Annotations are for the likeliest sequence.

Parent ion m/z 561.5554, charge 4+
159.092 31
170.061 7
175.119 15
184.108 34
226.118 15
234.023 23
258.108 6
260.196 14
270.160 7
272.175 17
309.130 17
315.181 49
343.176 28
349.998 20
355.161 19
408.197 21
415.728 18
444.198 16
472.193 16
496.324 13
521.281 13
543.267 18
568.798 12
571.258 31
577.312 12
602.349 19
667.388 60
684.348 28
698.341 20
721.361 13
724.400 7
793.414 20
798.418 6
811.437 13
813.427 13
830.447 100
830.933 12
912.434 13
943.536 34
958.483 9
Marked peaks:
260.196: y2 +LK
496.324: y4 +HV
667.388: y6 +GN
830.447: y7 +Y
415.728: y7^2
943.536: y8 +L
315.181: y8^3
343.176: b2 +[+57.0215]-VW
577.312: b10^2
813.427: y7-17
568.798: b10-17^2
226.118: internal-PGA
258.108: internal-EQ
309.130: internal-GNH
355.161: internal-PGAE
408.197: internal-GNHV
472.193: internal-YGNH
159.092: immonium W
Top hit: [+57.0215]-VWIKPGAEQSFLYGNHVLK
Confidence in the match: very low
Competing matches: -

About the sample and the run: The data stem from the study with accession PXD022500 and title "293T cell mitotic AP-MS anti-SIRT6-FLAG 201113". The sample was sourced from Homo sapiens. Conditions of this sample: strain: HEK293T; material: cells; treatment: paclitaxel (mitotic arrest); time: mitosis; medium: DMEM with 10% fetal bovine serum; extract: anti-FLAG immunoprecipitation, in-gel digest. Protease for the digest: trypsin. Fragmentation by HCD; spectra measured on Q Exactive HF.